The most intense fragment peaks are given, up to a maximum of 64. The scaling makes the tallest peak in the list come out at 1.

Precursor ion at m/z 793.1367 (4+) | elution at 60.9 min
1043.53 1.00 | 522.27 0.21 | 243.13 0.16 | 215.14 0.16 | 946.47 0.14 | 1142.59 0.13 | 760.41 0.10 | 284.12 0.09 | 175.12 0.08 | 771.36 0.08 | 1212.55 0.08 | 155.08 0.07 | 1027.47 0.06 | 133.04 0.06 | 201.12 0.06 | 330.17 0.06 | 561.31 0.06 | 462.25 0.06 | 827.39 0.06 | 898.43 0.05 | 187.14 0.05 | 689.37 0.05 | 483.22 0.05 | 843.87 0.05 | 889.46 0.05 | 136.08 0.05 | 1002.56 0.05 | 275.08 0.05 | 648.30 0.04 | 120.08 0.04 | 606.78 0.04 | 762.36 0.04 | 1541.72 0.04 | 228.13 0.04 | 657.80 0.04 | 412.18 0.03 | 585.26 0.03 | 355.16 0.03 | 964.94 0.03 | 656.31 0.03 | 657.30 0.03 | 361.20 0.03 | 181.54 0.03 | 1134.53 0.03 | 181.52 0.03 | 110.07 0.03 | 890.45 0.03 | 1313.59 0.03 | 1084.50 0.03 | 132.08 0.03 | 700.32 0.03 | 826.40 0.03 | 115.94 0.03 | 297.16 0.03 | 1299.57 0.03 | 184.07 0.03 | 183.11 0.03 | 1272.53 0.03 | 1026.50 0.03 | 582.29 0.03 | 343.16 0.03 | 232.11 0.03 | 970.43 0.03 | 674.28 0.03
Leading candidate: IESSSSHVAEGQTLDLNC(cam)VVPGQ(deam)AQVTWR
Match probability: 99%
Modified residues: carbamidomethylation on C18 and deamidation on Q23 | Monoisotopic mass: 3168.5146 Da | Precursor error: +1.0 ppm | Matched intensity: 81% | Bonds covered: 20 of 28 | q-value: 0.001
Labelled peaks: 110.07 [imm(H)]; 133.04 [imm(C(cam))]; 155.08 [internal-PG]; 175.12 [y1]; 183.11 [internal-VT-H2O]; 201.12 [internal-VT]; 215.14 [a2]; 228.13 [internal-LN]; 243.13 [b2]; 275.08 [internal-NC(cam)]; 284.12 [internal-PGQ(deam)]; 330.17 [b3]; 355.16 [internal-PGQ(deam)A]; 361.20 [y2]; 462.25 [y3]; 483.22 [internal-PGQ(deam)AQ]; 522.27 [y9++]; 561.31 [y4]; 582.29 [internal-PGQ(deam)AQV]; 606.78 [b12++]; 648.30 [b13-H2O++]; 657.30 [b13++]; 657.80 [b13++ 13C]; 689.37 [y5]; 760.41 [y6]; 762.36 [b15-H2O++]; 771.36 [b15++]; 827.39 [b8]; 889.46 [y7]; 898.43 [b9]; 946.47 [y8]; 964.94 [b18++]; 1026.50 [y9-NH3]; 1027.47 [b10]; 1043.53 [y9]; 1084.50 [b11]; 1142.59 [y10]; 1212.55 [b12]; 1313.59 [b13]; 1541.72 [b15]

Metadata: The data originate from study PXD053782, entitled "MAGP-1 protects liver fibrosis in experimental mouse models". Source organism: Mus musculus. Sample conditions: material: liver extracellular matrix scaffold; genotype: wild type (Mfap2+/+ littermate); treatment: carbon tetrachloride (CCl4) injection; time: 8 weeks of CCl4; extract: decellularized insoluble matrix, in-solution digest. The proteins had been digested by trypsin. Data were collected with HCD fragmentation on LTQ Orbitrap Elite.